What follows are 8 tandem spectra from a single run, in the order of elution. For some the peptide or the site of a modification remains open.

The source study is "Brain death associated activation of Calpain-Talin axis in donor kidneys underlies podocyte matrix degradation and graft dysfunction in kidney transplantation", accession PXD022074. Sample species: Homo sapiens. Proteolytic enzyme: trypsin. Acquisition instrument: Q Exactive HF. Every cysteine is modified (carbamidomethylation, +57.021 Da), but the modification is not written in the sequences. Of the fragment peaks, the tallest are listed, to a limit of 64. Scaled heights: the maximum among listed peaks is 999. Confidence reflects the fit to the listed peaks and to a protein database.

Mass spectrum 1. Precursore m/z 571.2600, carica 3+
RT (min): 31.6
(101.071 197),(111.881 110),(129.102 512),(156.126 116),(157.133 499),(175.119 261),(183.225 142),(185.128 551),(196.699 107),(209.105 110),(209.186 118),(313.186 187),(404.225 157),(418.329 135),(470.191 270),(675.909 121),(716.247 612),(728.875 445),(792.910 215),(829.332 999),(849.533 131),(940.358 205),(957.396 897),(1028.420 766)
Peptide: unknown

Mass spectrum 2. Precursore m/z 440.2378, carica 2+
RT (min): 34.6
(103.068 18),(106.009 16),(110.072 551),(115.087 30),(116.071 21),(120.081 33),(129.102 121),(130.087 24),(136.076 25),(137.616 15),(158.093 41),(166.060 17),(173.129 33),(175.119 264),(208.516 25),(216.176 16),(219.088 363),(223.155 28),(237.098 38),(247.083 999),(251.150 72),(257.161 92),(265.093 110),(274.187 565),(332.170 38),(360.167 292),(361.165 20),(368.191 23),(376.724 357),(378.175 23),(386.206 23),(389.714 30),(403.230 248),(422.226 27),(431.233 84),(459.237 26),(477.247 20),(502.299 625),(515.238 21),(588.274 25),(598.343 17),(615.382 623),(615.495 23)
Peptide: unknown

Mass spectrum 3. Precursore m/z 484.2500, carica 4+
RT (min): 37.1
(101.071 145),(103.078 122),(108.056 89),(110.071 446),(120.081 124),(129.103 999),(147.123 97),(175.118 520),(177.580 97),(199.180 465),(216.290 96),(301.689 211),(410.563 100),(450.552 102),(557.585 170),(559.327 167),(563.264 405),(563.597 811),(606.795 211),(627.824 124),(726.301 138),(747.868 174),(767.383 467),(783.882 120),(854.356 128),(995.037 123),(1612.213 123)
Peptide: not identified

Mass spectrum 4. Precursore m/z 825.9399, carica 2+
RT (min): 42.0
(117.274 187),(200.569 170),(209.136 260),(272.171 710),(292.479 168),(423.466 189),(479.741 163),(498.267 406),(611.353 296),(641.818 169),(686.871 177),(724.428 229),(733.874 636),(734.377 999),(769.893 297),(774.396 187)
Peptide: LAPDAEDSKLLPEPR [probable]
Fragment matches: 734.377 -> y13++ iso1; 272.171 -> y2; 733.874 -> y13++; 498.267 -> y4; 611.353 -> y5; 724.428 -> y6

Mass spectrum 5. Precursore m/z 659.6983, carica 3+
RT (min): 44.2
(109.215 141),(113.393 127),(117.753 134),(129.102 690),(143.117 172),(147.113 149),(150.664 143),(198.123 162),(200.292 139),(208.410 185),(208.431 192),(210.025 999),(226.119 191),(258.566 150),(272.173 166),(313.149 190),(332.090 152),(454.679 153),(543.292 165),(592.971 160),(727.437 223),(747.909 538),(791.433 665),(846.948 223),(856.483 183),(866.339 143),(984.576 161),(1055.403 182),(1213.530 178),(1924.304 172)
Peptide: AVPQSPENVAKETQILPR [probable]
Fragment matches: 791.433 -> y14++; 747.909 -> y13++; 727.437 -> y6; 846.948 -> y15-NH3++; 313.149 -> internal-PQS; 856.483 -> y7; 143.117 -> a2; 272.173 -> y2; 984.576 -> y8

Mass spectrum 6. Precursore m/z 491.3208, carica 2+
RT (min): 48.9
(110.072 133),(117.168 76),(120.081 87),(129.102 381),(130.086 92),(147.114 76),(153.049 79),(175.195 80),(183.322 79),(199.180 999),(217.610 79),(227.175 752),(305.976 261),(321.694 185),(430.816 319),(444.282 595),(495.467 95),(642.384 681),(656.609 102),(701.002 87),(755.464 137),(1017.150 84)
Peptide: LLLPTPTVK [probable]
Fragment matches: 199.180 -> a2; 227.175 -> b2; 642.384 -> y6; 444.282 -> y4; 129.102 -> y1-H2O; 321.694 -> y6++; 755.464 -> y7; 130.086 -> y1-NH3; 147.114 -> y1

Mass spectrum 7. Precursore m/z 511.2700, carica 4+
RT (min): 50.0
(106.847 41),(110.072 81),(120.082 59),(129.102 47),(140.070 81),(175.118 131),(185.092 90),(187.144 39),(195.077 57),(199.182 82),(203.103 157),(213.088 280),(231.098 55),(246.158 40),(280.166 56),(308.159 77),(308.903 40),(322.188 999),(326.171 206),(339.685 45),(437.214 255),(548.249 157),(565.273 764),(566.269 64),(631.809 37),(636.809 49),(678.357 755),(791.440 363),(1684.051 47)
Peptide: no reliable match

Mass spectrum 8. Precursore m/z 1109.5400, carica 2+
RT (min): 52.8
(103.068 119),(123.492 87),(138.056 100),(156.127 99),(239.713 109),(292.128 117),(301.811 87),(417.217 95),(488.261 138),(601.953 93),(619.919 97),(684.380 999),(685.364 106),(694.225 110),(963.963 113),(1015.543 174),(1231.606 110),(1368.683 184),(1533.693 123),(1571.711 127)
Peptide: GFSLELSDHSETMVPVAGQGR via the M+1 peak [probable]
Fragment matches: 684.380 -> y7; 1368.683 -> y13; 1015.543 -> y10; 488.261 -> y5; 1533.693 -> b14; 292.128 -> b3; 1231.606 -> y12; 417.217 -> y4